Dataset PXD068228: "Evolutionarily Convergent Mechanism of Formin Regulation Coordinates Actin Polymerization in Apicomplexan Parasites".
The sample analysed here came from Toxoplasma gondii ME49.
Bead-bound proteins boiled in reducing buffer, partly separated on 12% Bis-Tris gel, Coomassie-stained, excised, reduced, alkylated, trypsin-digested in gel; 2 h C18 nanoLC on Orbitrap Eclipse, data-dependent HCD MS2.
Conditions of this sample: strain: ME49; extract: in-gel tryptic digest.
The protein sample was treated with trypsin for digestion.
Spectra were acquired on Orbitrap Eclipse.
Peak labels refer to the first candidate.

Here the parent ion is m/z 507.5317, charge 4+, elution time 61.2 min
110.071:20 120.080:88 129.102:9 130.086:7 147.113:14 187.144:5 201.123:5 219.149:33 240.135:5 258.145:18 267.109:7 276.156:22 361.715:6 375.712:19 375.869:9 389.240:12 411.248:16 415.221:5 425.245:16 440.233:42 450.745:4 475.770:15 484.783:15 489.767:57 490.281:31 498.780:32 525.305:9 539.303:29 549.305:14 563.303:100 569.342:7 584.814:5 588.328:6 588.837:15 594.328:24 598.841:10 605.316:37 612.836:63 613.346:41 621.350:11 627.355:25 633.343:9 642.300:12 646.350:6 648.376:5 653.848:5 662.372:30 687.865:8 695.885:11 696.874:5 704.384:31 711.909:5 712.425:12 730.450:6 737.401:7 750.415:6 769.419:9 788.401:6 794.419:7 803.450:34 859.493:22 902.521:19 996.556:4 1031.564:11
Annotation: 147.113 = y1 +K; 276.156 = y2 +E; 389.240 = y3 +I; 605.316 = y5 +DT; 704.384 = y6 +V; 803.450 = y7 +V; 902.521 = y8 +V; 1031.564 = y9 +E; 584.814 = y10(2+) +H; 594.328 = y15(3+); 627.355 = y16(3+) +V; 730.450 = b6; 859.493 = b7 +E; 996.556 = b8 +H; 498.780 = b8(2+); 563.303 = b9(2+) +E; 375.869 = b9(3+); 612.836 = b10(2+) +V; 662.372 = b11(2+) +V; 711.909 = b12(2+) +V; 769.419 = b13(2+) +D; 129.102 = y1-18; 130.086 = y1-17; 258.145 = y2-18; 219.149 = a2; 267.109 = internal EH; 415.221 = internal VVDT; 110.071 = imm(H); 120.080 = imm(F)
Putative IDs:
1) FVDK(me3)VVEHEVVVDTIEK 85%
Mods: trimethylation on K4
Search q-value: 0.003
Protein match: Alveolin domain containing intermediate filament IMC6 (IMC6, S8F8Q1)
Position in protein: 237-253
Taxon: Toxoplasma gondii
Measured neutral mass: 2026.098 Da
Stretches of unproven order: D3-V6